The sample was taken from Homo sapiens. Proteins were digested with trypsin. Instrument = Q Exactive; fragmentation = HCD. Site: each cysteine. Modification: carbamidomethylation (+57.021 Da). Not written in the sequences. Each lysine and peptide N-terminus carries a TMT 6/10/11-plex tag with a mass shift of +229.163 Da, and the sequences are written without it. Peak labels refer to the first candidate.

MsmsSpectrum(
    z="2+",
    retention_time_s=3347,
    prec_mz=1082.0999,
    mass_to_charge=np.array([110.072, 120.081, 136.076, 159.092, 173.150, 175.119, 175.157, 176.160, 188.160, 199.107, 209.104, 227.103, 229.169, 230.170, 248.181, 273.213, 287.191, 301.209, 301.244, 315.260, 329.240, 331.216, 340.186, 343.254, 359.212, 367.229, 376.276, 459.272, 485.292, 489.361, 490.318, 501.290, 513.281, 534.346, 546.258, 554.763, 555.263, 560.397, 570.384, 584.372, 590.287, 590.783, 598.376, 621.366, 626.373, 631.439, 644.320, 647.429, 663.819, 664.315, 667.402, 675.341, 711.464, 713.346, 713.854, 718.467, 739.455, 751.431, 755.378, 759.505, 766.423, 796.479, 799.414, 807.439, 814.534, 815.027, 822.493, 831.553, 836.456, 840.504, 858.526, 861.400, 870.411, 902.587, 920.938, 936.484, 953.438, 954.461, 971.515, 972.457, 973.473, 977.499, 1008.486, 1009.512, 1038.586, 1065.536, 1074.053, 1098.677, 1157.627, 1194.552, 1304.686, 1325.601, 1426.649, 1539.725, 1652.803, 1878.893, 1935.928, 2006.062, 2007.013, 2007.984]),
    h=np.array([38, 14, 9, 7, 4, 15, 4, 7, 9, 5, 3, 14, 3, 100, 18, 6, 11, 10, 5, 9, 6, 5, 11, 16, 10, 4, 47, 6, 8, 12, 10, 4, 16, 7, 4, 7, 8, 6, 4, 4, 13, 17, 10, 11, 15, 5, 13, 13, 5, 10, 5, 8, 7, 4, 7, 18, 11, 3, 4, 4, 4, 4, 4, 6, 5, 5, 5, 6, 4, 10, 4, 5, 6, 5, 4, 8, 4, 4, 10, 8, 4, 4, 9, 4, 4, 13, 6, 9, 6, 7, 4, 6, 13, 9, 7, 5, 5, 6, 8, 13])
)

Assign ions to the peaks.
imm. F = 120.08, imm. W = 159.09, whole tag = 230.17, a1 = 315.26, b1 = 343.25, y1 = 376.28, y2 = 489.36, b2 = 490.32, y3 = 560.40, b3 = 621.37, y4 = 631.44, y5 = 759.51, b4 = 807.44, b5 = 936.48, b6 = 1065.54, y8 = 1098.68

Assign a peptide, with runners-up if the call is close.
LFMWEEPEIQAALK
Est. probability: 99%

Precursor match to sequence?
The error is 0.0 ppm relative to the theoretical m/z of 1082.0998.

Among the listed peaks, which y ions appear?
y1, y2, y3, y4, y5 and y8.